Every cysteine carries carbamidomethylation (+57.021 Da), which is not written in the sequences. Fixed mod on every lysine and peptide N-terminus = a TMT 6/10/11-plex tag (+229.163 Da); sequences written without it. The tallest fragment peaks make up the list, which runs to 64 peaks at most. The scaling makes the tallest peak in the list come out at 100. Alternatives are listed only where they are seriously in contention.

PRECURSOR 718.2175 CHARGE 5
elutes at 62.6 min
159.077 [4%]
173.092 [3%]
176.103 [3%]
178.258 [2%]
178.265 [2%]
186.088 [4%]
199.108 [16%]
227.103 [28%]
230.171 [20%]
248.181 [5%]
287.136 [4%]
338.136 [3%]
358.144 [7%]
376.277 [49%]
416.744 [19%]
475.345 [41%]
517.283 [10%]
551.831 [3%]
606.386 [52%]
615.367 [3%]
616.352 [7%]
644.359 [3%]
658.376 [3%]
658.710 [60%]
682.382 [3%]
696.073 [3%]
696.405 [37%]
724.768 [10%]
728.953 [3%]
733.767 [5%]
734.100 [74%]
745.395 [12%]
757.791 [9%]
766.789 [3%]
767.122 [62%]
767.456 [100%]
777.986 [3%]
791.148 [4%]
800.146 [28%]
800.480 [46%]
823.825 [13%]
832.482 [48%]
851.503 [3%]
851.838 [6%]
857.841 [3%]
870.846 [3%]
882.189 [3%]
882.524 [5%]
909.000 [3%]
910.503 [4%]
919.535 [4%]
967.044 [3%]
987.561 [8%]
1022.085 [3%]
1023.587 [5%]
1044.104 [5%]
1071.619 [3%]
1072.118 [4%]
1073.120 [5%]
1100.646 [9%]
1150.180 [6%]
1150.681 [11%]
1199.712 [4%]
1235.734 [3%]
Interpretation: TADLDKEVNKGDILVVATGQPEMVK, probability 99%
Modifications: only the fixed ones
Error: +1.3 ppm
Bond coverage: 14 of 24
Neutral mass: 3586.051 Da
Residues whose order the peaks leave open: T1-D3, L4-D5, V8-D12, T18-Q20, P21-E22
Fragment ions:
y1+: 376.277
y2+: 475.345
y3+: 606.386
y5+: 832.482
y5++: 416.744
b3+: 517.283
b5+: 745.395
b6++: 551.831
b7++: 616.352
b12++: 987.561
b12+++: 658.710
b13++: 1044.104
b13+++: 696.405
b14++: 1100.646
b14+++: 734.100
b15++: 1150.180
b15+++: 767.122
b16++: 1199.712
b16+++: 800.146
b17+++: 823.825
int TG: 159.077
int AT: 173.092
int GQ: 186.088
int PE-CO: 199.108
int PE: 227.103
int TGQ: 287.136
int PEM: 358.144
int NKGD: 644.359
tag ion: 230.171
b15+++ isotope: 767.456
b16+++ isotope: 800.480
b15++ isotope: 1150.681

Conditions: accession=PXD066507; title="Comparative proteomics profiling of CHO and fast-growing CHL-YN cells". The origin of the sample is Cricetulus griseus. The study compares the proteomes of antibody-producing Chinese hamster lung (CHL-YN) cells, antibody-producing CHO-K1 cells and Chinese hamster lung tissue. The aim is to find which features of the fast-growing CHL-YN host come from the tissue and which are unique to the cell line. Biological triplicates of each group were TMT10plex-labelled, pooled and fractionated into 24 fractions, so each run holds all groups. Conditions of this sample: tmt channels: CHO-K1-IgG cells, CHL-YN-IgG cells, lung tissue (triplicates); fraction: 12. Proteins were cut into peptides with trypsin. For these measurements the instrument was Orbitrap Fusion Lumos and fragmentation was done by HCD.